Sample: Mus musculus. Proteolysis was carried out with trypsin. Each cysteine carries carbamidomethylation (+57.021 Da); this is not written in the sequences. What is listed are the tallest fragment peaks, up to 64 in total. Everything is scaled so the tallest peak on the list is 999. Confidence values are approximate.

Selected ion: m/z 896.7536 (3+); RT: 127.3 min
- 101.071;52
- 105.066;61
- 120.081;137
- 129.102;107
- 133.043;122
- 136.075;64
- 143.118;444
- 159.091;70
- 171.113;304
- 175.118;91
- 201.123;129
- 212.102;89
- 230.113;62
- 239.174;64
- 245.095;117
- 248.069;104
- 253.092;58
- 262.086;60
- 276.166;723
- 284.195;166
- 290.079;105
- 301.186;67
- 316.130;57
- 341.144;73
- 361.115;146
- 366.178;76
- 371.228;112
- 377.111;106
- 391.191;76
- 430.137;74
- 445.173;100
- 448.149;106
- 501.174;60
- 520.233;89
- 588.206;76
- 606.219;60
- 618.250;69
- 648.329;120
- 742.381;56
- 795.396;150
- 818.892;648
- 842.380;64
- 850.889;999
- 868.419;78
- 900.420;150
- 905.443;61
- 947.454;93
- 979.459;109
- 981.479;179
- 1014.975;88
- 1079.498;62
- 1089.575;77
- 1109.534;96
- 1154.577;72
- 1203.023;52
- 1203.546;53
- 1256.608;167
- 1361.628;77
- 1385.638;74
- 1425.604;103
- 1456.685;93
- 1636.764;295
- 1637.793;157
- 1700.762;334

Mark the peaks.
175.12: y1 +R; 276.17: y2 +T; 391.19: y3 +D; 520.23: y4 +E; 648.33: y5 +K; 795.40: y6 +F; 981.48: y7 +W; 1109.53: y8 +Q; 1256.61: y9 +F; 1385.64: y10 +E; 1456.69: y11 +A; 1700.76: y13 +PM[+15.9949]; 850.89: y13++; 900.42: y14++ +V; 979.46: y16++ +SA; 1014.98: y17++ +A; 1079.50: y18++ +E; 1203.02: y20++ +SC; 171.11: b2 +GI; 284.20: b3 +L; 371.23: b4 +S; 1636.76: y13-CH4SO; 818.89: y13-CH4SO++; 842.38: y13-NH3++; 868.42: y14-CH4SO++; 947.45: y16-CH4SO++; 143.12: a2; 201.12: LS internal; 212.10: ASA-H2O internal; 230.11: ASA internal; 245.10: PM[+15.9949] internal; 248.07: SC internal; 262.09: CE-CO internal; 290.08: CE internal; 316.13: PM[+15.9949]A internal; 361.12: CEA internal; 377.11: SCE internal; 445.17: PM[+15.9949]AE internal; 448.15: SCEA internal; 101.07: imm Q; 120.08: imm F; 133.04: imm C(cam); 159.09: imm W

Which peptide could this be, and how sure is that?
GILSCEASAVPM[+15.9949]AEFQWFKEDTR (confident)

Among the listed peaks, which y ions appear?
y1, y2, y3, y4, y5, y6, y7, y8, y9, y10, y11, y13, y14, y16, y17, y18 and y20.

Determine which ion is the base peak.
m/z 850.889 represents y13++, namely the last 13 residues (PMAEFQWFKEDTR), charge 2+.